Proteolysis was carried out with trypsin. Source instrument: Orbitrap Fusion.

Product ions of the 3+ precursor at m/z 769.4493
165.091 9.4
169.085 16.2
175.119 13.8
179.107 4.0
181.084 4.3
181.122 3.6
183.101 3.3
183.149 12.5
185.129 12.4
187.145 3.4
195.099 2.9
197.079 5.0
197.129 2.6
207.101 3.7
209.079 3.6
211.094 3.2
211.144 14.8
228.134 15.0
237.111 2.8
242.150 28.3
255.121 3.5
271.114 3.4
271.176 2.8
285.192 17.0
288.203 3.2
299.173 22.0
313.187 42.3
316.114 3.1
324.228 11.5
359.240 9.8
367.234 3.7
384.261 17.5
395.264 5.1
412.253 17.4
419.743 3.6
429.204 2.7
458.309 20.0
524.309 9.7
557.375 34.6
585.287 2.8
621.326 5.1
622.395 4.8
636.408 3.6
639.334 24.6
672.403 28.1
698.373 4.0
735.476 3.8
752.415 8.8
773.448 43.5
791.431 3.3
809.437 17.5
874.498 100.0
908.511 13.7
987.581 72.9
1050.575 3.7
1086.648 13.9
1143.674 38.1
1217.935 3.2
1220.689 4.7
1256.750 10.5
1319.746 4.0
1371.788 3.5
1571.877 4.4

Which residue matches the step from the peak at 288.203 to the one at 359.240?
Gap: 71.037 | Match: alanine (A) | Residue mass: 71.037

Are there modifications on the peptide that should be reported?
No, nothing to report.

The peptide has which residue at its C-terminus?
Arginine, R.

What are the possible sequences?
{"ALGAVPILAEDLGVITTDVVALR": 0.99}

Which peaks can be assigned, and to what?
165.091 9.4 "n/a"
169.085 16.2 "n/a"
175.119 13.8 "y1"
179.107 4.0 "n/a"
181.084 4.3 "n/a"
181.122 3.6 "n/a"
183.101 3.3 "n/a"
183.149 12.5 "int PI-CO"
185.129 12.4 "b2"
187.145 3.4 "n/a"
195.099 2.9 "n/a"
197.079 5.0 "n/a"
197.129 2.6 "int VP"
207.101 3.7 "n/a"
209.079 3.6 "n/a"
211.094 3.2 "n/a"
211.144 14.8 "int PI"
228.134 15.0 "int GAV"
237.111 2.8 "n/a"
242.150 28.3 "b3"
255.121 3.5 "n/a"
271.114 3.4 "n/a"
271.176 2.8 "y2-NH3"
285.192 17.0 "a4"
288.203 3.2 "y2"
299.173 22.0 "n/a"
313.187 42.3 "b4"
316.114 3.1 "int AED"
324.228 11.5 "int PIL"
359.240 9.8 "y3"
367.234 3.7 "n/a"
384.261 17.5 "a5"
395.264 5.1 "int PILA"
412.253 17.4 "b5"
419.743 3.6 "n/a"
429.204 2.7 "n/a"
458.309 20.0 "y4"
524.309 9.7 "int PILAE"
557.375 34.6 "y5"
585.287 2.8 "n/a"
621.326 5.1 "n/a"
622.395 4.8 "b7"
636.408 3.6 "n/a"
639.334 24.6 "int PILAED"
672.403 28.1 "y6"
698.373 4.0 "n/a"
735.476 3.8 "b8"
752.415 8.8 "n/a"
773.448 43.5 "y7"
791.431 3.3 "n/a"
809.437 17.5 "n/a"
874.498 100.0 "y8"
908.511 13.7 "n/a"
987.581 72.9 "y9"
1050.575 3.7 "b11"
1086.648 13.9 "y10"
1143.674 38.1 "y11"
1217.935 3.2 "n/a"
1220.689 4.7 "b13"
1256.750 10.5 "y12"
1319.746 4.0 "b14"
1371.788 3.5 "y13"
1571.877 4.4 "y15"

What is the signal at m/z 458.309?
m/z 458.309: y4, the last 4 residues (VALR), charge 1+.